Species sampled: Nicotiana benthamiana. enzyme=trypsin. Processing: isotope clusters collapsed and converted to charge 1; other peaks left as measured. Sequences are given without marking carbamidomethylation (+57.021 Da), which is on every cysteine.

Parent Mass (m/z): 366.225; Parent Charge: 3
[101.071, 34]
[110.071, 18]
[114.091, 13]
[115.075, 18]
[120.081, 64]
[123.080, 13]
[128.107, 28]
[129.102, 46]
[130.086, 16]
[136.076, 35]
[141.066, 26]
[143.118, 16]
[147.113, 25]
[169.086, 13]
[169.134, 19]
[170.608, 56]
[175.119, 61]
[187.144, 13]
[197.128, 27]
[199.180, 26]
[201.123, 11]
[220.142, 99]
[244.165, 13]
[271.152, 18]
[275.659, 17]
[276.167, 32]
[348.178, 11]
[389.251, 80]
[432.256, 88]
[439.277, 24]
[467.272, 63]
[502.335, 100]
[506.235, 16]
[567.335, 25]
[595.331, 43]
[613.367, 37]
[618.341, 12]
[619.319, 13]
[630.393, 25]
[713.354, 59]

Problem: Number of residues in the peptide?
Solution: Number of residues: 10.

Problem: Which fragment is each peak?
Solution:
m/z 175.119: y1
m/z 276.167: y2
m/z 389.251: y3
m/z 502.335: y4
m/z 630.393: y5
m/z 271.152: b3
m/z 467.272: b5
m/z 595.331: b6
m/z 613.367: y5-NH3
m/z 439.277: a5
m/z 567.335: a6
m/z 101.071: Q immonium

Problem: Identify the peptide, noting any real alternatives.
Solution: GRGPVQILTR (prob. 0.99)

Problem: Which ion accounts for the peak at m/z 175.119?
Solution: m/z 175.119 is labelled y1, which refers to the last residue (R), charge 1+.